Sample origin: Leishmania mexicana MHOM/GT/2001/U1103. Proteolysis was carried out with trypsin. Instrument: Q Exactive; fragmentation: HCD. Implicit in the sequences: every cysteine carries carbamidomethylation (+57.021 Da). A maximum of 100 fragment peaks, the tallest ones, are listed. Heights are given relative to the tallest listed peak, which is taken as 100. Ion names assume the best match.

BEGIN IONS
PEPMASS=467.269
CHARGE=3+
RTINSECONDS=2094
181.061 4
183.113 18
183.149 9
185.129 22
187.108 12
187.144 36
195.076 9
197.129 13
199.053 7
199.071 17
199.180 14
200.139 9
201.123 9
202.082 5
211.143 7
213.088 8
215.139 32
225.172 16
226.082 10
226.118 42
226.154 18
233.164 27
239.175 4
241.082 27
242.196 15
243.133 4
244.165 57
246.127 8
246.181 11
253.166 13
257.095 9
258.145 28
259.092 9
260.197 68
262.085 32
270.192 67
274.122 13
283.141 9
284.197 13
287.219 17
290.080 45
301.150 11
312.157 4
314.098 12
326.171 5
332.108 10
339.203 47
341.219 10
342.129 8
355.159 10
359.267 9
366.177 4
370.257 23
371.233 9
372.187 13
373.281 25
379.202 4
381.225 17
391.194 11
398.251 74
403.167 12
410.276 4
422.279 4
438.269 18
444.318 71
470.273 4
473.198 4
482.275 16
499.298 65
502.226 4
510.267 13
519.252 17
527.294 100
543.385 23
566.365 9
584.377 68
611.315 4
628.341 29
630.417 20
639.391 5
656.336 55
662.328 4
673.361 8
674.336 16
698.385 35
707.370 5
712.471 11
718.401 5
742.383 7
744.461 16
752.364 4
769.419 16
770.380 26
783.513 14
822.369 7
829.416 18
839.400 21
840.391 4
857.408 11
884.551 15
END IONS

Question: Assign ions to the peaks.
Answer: [(260.20, "y2"), (373.28, "y3"), (187.14, "y3^2"), (444.32, "y4"), (543.39, "y5"), (630.42, "y6"), (744.46, "y7"), (270.19, "b2"), (398.25, "b3"), (527.29, "b4"), (656.34, "b5"), (770.38, "b6"), (857.41, "b7"), (253.17, "b2-17"), (381.23, "b3-17"), (510.27, "b4-17"), (752.36, "b6-18"), (839.40, "b7-18"), (840.39, "b7-17"), (242.20, "a2"), (370.26, "a3"), (499.30, "a4"), (628.34, "a5"), (742.38, "a6"), (829.42, "a7"), (258.15, "int SVA"), (283.14, "int NSV-18"), (284.20, "int VAL"), (301.15, "int NSV"), (372.19, "int NSVA")]

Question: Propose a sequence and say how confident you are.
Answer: RLQEENSVALLK
Confidence in the match: very high, 99%

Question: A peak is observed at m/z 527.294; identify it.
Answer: The identity of the m/z 527.294 peak is b4: the first 4 residues (RLQE), charge 1+.

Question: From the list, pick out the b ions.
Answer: b2, b3, b4, b5, b6 and b7.

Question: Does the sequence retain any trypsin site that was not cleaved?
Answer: 1 in total, after R1.